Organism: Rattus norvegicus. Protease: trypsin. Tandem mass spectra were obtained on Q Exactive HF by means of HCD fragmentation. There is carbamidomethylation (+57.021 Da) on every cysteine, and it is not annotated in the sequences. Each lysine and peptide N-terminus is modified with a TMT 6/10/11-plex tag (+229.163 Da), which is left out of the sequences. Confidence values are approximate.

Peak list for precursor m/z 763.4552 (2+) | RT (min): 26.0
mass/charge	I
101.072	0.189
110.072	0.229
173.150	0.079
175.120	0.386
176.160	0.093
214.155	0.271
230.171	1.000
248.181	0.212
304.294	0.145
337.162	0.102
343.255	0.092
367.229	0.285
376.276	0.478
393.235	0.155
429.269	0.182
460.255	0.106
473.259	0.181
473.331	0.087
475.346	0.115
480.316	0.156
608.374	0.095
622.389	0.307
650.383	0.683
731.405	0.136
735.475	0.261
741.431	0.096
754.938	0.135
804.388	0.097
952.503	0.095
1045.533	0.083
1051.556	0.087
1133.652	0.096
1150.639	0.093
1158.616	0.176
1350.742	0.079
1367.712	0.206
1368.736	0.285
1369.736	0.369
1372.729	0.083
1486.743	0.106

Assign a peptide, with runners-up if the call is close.
1. YTTTQQVVK	0.99

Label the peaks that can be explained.
ion	m/z
y1	376.276
y2	475.346
y8	1133.652
b1	393.235
b6	952.503
b7	1051.556
b8	1150.639
prec-NH3(2+)	754.938
imm(Q)	101.072
intact tag	230.171

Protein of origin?
E3 ubiquitin-protein ligase UBR4 (Ubr4, Q2TL32), residues 3567 to 3575.

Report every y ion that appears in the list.
y1, y2 and y8.

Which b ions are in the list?
b1, b6, b7 and b8.

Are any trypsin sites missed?
Zero.